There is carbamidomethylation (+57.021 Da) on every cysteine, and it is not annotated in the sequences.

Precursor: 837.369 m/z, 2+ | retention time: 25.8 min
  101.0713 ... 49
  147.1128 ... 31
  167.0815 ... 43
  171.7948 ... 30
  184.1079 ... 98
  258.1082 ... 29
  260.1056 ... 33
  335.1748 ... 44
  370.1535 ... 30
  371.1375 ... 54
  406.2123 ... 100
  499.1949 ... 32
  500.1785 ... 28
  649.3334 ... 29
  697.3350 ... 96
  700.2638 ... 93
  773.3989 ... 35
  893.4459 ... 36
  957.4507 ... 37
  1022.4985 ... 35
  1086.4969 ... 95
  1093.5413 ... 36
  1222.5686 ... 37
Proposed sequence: QMQEAEM[+15.9949]IYQAGMK
ID confidence: 0.99
Calculated mass: 1672.7259 Da; Intensity explained: 73%; Protein match: Protein sel-1 homolog 1 (Sel1l, Q9Z2G6); Position in protein: 175-188; Observed mass: 1672.723 Da; Order not shown by the fragments: Q1-M2, Q3-A5, M7-I8, Y9-Q10, G12-M13
Peak assignments:
* 406.21 = y4
* 697.34 = y6
* 1086.50 = y9
* 700.26 = b6-NH3
* 371.14 = b3-NH3
* 101.07 = a1
* 335.17 = y3
* 957.45 = y8
* 1093.54 = y10-CH4SO
* 1022.50 = y9-CH4SO
* 260.11 = b2
* 499.19 = b4-H2O
* 147.11 = y1
* 370.15 = b3-H2O
* 258.11 = int. QE
* 500.18 = b4-NH3

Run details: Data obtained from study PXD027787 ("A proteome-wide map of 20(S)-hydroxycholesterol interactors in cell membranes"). Sample source (organism): Mus musculus. A biotinylated, photoreactive chemoproteomics probe mimicking the osteogenic oxysterol 20(S)-hydroxycholesterol was used to map its protein interactors in membranes of living mouse fibroblasts. Probe pulldowns with competition by 20(S)-hydroxycholesterol and related sterols were quantified by TMT multiplexing or label-free analysis. Sample conditions: strain: NIH3T3; material: cell lysate; extract: biotinylated 20(S)-hydroxycholesterol probe pulldown. Protein cleavage by trypsin. MS/MS fragmentation: HCD.